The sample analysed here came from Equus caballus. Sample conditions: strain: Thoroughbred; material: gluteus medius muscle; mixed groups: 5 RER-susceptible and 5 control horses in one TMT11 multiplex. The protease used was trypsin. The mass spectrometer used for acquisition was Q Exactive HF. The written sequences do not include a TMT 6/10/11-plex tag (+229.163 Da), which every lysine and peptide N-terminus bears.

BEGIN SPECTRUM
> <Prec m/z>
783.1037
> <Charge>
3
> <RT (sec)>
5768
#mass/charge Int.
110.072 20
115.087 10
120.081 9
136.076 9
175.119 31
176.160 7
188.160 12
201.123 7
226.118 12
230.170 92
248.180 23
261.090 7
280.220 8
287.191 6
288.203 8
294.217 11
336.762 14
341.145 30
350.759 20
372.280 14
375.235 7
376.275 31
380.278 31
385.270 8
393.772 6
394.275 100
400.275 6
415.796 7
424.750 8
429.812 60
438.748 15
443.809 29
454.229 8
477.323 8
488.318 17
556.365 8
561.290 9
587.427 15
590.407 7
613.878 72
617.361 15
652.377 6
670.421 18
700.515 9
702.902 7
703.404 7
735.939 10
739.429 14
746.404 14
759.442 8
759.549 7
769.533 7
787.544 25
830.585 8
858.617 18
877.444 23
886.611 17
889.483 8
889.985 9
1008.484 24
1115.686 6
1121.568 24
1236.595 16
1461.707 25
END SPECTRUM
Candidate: KLSVPQDLMMEELSLR (0.99)
PTMs: only the fixed ones | Molecular formula: C97[13C]8H181N23[15N]2O30S2 | Calculated monoisotopic mass: 2346.3057 Da | Error: -7.0 ppm | Matched intensity: 66% | From protein: Myozenin 3 (MYOZ3, F7CA91) | Protein positions: 29-44 | Taxon: Equus caballus | Neutral mass: 2346.289 Da | Order taken from the database: P5-Q6
Annotation:
mz,ion
175.119,y1
201.123,LS internal
226.118,PQ internal
230.170,tag ion
261.090,ME internal
288.203,y2
294.217,b1++
341.145,PQD internal
350.759,b2++
375.235,y3
385.270,b3-H2O++
394.275,b3++
443.809,b4++
454.229,PQDL internal
488.318,y4
556.365,b6++
561.290,y9++
587.427,b1
613.878,b7++
617.361,y5
670.421,b8++
700.515,b2
735.939,b9++
746.404,y6
759.549,a3
769.533,b3-H2O
787.544,b3
858.617,a4
877.444,y7
886.611,b4
1008.484,y8
1121.568,y9
1236.595,y10
1461.707,y12